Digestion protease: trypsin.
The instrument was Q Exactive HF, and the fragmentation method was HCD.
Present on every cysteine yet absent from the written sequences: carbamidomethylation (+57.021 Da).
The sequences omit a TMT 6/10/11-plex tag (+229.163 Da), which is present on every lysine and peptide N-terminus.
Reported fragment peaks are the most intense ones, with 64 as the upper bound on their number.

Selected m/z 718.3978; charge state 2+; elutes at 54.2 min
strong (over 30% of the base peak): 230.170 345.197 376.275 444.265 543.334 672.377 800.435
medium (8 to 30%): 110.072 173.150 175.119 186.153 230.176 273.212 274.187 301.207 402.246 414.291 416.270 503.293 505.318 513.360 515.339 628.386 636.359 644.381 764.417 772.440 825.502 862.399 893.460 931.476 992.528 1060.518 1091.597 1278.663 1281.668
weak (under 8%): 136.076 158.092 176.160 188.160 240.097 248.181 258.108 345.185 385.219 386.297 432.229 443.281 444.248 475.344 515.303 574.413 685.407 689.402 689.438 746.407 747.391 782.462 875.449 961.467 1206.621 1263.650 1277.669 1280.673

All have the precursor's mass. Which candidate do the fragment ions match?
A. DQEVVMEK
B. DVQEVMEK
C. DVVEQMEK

C, that is, DVVEQMEK.

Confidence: 0.99
Identified fragments: 376.275 -> y1; 505.318 -> y2; 636.359 -> y3; 764.417 -> y4; 893.460 -> y5; 992.528 -> y6; 1091.597 -> y7; 345.197 -> b1; 444.265 -> b2; 543.334 -> b3; 672.377 -> b4; 800.435 -> b5; 931.476 -> b6; 1060.518 -> b7; 746.407 -> y4-H2O; 747.391 -> y4-NH3; 875.449 -> y5-H2O; 416.270 -> a2; 515.339 -> a3; 644.381 -> a4; 772.440 -> a5; 240.097 -> internal-EQ-H2O; 258.108 -> internal-EQ; 230.170 -> whole tag